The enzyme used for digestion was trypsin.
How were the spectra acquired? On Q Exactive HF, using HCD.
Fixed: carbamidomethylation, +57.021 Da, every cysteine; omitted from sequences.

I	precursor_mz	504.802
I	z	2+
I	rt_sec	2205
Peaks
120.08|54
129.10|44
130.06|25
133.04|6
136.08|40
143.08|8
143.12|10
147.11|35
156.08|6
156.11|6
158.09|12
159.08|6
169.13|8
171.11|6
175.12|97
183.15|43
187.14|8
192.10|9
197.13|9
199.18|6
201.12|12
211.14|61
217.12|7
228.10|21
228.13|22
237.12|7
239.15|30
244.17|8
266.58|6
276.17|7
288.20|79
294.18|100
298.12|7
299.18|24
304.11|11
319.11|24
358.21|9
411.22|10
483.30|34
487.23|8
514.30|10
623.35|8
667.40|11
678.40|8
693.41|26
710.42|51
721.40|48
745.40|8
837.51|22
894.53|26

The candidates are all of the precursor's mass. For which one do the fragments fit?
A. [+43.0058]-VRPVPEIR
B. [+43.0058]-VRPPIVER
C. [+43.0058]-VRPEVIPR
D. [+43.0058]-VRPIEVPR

A, namely [+43.0058]-VRPVPEIR. b and y ion matches: 7 for A, 4 for B, 4 for C and 4 for D.

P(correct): 0.85
Peak labels: {"143.08": "b1", "158.09": "y1-NH3", "175.12": "y1", "239.15": "b4-H2O^2", "288.20": "y2", "294.18": "int. PVP", "299.18": "b2", "514.30": "y4", "693.41": "a6", "710.42": "y6", "721.40": "b6"}